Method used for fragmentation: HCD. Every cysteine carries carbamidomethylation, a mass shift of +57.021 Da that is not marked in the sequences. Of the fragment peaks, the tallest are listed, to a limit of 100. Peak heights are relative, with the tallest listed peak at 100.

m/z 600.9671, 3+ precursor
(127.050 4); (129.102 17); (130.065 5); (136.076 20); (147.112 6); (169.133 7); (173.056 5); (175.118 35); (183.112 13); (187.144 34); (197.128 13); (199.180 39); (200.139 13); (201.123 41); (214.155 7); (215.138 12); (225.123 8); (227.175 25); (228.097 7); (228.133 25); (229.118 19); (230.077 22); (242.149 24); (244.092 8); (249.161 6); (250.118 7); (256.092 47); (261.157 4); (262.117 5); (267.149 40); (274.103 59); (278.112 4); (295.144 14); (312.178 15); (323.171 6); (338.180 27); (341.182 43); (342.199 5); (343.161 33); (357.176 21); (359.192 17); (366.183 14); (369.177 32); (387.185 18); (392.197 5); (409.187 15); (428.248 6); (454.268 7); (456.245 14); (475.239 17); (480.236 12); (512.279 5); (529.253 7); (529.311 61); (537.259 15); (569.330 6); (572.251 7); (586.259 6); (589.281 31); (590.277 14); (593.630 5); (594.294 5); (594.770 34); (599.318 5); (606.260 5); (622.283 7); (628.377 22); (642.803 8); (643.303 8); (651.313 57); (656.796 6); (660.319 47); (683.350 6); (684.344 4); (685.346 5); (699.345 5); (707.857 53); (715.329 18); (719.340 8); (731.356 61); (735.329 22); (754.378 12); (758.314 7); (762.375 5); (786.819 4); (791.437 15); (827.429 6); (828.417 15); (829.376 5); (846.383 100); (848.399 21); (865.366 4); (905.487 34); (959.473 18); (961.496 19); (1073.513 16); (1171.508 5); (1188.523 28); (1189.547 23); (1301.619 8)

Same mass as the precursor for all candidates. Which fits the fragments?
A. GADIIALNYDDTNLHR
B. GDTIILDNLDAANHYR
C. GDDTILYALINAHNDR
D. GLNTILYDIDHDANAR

B, peptide GDTIILDNLDAANHYR.

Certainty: 0.99
Ions assigned:
y7: 846.38
y6: 731.36
b3: 274.10
y11^2: 651.31
y12^2: 707.86
b3-H2O: 256.09
y5: 660.32
int. LD-CO: 201.12
int. II-CO: 199.18
y1: 175.12
y10^2: 594.77
int. TI-CO: 187.14
int. LDN: 343.16
b4-H2O: 369.18
y4: 589.28
y10: 1188.52
y2: 338.18
int. II: 227.18
int. NL: 228.13
int. DN: 230.08
imm. Y: 136.08
int. LD: 229.12
b4: 387.19
y8: 959.47
y3: 475.24
a4: 359.19
y9: 1073.51
y9^2: 537.26
y6^2: 366.18
int. ILDN: 456.25
y4^2: 295.14
int. NL-CO: 200.14
int. TI-H2O: 197.13
int. TI: 215.14
y8^2: 480.24
y11-NH3^2 M+1: 643.30
y11: 1301.62
y11-NH3^2: 642.80
y4-NH3: 572.25
y10-NH3^2: 586.26
b2: 173.06
y10-NH3: 1171.51
y12-NH3^2: 699.35
int. ILD: 342.20